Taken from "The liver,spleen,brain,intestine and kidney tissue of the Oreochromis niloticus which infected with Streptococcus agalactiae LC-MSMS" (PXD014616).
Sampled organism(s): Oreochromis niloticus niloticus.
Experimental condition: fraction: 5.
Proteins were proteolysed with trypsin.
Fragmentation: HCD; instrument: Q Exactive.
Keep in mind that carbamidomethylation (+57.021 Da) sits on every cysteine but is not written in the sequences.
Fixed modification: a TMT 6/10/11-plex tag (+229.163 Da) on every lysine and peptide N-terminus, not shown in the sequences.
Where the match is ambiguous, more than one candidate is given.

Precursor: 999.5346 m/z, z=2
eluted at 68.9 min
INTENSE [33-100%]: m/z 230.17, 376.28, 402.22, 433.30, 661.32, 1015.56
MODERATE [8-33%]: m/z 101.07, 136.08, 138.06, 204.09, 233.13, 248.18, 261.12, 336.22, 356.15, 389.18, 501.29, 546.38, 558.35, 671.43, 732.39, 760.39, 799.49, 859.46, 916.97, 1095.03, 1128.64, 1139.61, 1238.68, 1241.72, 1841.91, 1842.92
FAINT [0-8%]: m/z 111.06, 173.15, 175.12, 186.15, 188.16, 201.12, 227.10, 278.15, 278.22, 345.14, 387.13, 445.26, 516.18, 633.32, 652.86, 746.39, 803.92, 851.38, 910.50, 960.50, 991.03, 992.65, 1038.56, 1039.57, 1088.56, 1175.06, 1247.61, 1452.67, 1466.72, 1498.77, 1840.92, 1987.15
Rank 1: GDVCVVTGACGFLGK
Confidence: 0.99
Chemical formula: C81[13C]8H146N20[15N]2O25S2
Explained intensity: 49%
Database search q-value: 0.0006
Order taken from the database: G1-D2, G8-A9, C10-F12
Identified fragments: 230.17 = tag ion, 402.22 = b(2)+, 376.28 = y(1)+, 433.30 = y(2)+, 661.32 = b(4)+, 760.39 = b(5)+, 859.46 = b(6)+, 1238.68 = y(10)+, 546.38 = y(3)+, 501.29 = b(3)+, 732.39 = a(5)+, 1139.61 = y(9)+, 1039.57 = y(8)+ iso1, 910.50 = y(6)+, 1038.56 = y(8)+, 633.32 = a(4)+, 1088.56 = b(9)+, 1452.67 = b(12)+, 960.50 = b(7)+, 991.03 = precursor-NH3++